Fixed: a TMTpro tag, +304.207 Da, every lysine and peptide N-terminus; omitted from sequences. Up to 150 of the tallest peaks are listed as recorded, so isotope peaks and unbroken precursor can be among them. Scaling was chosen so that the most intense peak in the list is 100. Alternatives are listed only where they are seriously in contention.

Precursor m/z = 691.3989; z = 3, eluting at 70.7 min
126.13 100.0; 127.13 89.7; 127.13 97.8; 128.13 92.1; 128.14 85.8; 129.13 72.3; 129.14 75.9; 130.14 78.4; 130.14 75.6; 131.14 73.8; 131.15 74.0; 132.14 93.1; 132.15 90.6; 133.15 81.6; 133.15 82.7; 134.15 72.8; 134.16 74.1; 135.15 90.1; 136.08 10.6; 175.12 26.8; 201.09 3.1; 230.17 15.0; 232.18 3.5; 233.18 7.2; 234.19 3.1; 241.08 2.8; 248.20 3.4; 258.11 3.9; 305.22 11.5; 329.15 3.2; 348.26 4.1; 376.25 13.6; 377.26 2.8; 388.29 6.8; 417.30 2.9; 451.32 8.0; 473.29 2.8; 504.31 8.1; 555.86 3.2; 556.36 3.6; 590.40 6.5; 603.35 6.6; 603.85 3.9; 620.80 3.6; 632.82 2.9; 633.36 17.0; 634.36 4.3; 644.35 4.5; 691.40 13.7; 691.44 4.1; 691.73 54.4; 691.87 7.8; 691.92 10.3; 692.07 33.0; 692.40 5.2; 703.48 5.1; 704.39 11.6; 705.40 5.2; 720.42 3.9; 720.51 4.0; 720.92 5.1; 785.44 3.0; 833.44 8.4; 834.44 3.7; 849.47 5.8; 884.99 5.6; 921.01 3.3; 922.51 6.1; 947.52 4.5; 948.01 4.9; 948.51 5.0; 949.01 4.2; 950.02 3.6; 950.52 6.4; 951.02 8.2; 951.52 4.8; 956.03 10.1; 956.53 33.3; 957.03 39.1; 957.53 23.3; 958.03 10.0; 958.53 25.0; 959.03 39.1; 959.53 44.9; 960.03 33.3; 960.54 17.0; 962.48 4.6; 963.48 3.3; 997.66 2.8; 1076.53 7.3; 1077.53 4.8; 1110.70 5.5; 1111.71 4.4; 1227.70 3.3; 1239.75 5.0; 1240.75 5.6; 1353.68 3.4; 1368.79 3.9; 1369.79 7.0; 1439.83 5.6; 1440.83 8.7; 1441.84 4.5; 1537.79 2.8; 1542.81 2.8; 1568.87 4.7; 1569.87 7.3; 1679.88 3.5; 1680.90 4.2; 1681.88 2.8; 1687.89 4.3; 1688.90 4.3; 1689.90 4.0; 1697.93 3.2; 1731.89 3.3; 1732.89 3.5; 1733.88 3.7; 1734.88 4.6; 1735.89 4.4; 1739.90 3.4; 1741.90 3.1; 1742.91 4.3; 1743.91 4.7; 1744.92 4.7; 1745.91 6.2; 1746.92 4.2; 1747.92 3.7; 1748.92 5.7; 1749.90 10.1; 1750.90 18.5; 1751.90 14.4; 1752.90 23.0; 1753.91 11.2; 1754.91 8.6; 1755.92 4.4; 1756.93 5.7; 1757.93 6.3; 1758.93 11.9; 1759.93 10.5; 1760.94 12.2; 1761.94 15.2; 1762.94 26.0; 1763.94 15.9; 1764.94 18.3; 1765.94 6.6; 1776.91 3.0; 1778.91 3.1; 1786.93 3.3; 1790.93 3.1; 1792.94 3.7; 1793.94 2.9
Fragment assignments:
| m/z | ion |
|---|---|
| 126.13 | tag reporter |
| 127.13 | tag reporter |
| 132.14 | tag reporter |
| 128.13 | tag reporter |
| 132.15 | tag reporter |
| 135.15 | tag reporter |
| 127.13 | tag reporter |
| 128.14 | tag reporter |
| 133.15 | tag reporter |
| 133.15 | tag reporter |
| 130.14 | tag reporter |
| 129.14 | tag reporter |
| 130.14 | tag reporter |
| 134.16 | tag reporter |
| 131.15 | tag reporter |
| 131.14 | tag reporter |
| 134.15 | tag reporter |
| 129.13 | tag reporter |
| 175.12 | y1 |
| 633.36 | b3 |
| 691.40 | precursor+++ |
| 376.25 | b1 |
| 704.39 | b4 |
| 305.22 | cleaved tag |
| 136.08 | Y immonium |
| 1440.83 | y9 isotope |
| 833.44 | b5 |
| 504.31 | b2 |
| 1076.53 | b7 |
| 1569.87 | y10 isotope |
| 590.40 | y2-NH3 |
| 1439.83 | y9 |
| 1240.75 | y7 isotope |
| 1110.70 | y6 |
| 705.40 | b4 isotope |
| 720.92 | y9++ isotope |
| 703.48 | y3-NH3 |
| 1239.75 | y7 |
| 1077.53 | b7 isotope |
| 1568.87 | y10 |
| 962.48 | b6 |
| 1441.84 | y9 2nd isotope |
| 1111.71 | y6 isotope |
| 634.36 | b3 isotope |
| 348.26 | a1 |
| 720.51 | y3 |
| 1368.79 | y8 |
| 720.42 | y9++ |
| 834.44 | b5 isotope |
| 556.36 | y6++ isotope |
| 963.48 | b6 isotope |
| 555.86 | y6++ |
| 329.15 | int(QEA) |
| 417.30 | y4++ |
| 377.26 | b1 isotope |
Peptide call: AQEAEENYLIKR
How sure: confident, 99%
Modified residues: only the fixed ones | Chemical formula: C79[13C]14H152N20[15N]4O28 | Theoretical neutral mass: 2071.1559 Da | Mass error: +9.1 ppm | Protein match: Ecotropic viral integration site 5 (Evi5, E9PWR7) | Protein positions: 421-432 | Protein's organism: Mus musculus | Residues whose order the peaks leave open: I10-K11

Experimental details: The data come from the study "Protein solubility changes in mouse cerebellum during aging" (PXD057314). This one is from Mus musculus. Sample details: run type: fraction series; material: cerebellum; fraction: 64. Proteolytic enzyme: trypsin. Spectra were acquired by HCD fragmentation; the instrument was Orbitrap Exploris 480.